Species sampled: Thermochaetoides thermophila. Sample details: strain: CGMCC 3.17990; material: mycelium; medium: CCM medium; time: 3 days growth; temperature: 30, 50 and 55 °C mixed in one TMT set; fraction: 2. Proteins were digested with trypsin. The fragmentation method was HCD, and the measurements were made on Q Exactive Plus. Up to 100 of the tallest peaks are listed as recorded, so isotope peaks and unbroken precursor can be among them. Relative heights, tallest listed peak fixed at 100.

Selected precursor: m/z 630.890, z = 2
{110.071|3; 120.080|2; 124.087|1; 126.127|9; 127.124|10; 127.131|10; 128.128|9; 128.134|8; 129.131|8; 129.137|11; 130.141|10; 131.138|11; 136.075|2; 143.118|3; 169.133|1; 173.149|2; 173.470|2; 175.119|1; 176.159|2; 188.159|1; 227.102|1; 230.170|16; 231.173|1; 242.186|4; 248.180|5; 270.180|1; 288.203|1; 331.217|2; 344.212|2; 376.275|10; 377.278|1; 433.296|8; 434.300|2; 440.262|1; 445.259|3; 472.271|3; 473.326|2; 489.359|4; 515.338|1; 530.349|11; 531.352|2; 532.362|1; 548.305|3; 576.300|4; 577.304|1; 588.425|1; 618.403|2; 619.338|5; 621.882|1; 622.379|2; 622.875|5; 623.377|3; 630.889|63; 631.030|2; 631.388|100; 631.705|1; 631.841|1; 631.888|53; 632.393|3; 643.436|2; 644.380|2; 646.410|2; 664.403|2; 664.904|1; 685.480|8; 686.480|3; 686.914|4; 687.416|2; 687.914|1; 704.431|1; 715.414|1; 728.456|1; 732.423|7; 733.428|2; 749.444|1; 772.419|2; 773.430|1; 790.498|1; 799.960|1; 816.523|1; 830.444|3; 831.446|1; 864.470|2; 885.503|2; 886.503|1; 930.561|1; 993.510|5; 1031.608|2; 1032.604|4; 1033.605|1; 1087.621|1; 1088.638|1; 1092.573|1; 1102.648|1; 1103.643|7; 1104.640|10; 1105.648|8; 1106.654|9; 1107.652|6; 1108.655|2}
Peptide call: [TMT6plex]-TNMPVIK[TMT6plex]
Confidence: confident, 99%
Calculated monoisotopic mass: 1259.7677 Da | Intensity explained: 39% | Source protein: DDB1- and CUL4-associated factor 13 (CTHT_0005890, G0RY94)
Ion assignments:
* 126.13 = reporter
* 127.12 = reporter
* 127.13 = reporter
* 128.13 = reporter
* 128.13 = reporter
* 129.13 = reporter
* 129.14 = reporter
* 130.14 = reporter
* 131.14 = reporter
* 230.17 = intact tag
* 231.17 = intact tag M+1
* 331.22 = b1
* 376.28 = y1
* 377.28 = y1 M+1
* 445.26 = b2
* 489.36 = y2
* 548.31 = a3
* 576.30 = b3
* 577.30 = b3 M+1
* 588.43 = y3
* 621.88 = p-H2O++
* 622.38 = p-NH3++
* 630.89 = p++
* 685.48 = y4
* 686.48 = y4 M+1
* 772.42 = b5
* 773.43 = b5 M+1
* 816.52 = y5
* 885.50 = b6
* 886.50 = b6 M+1
* 930.56 = y6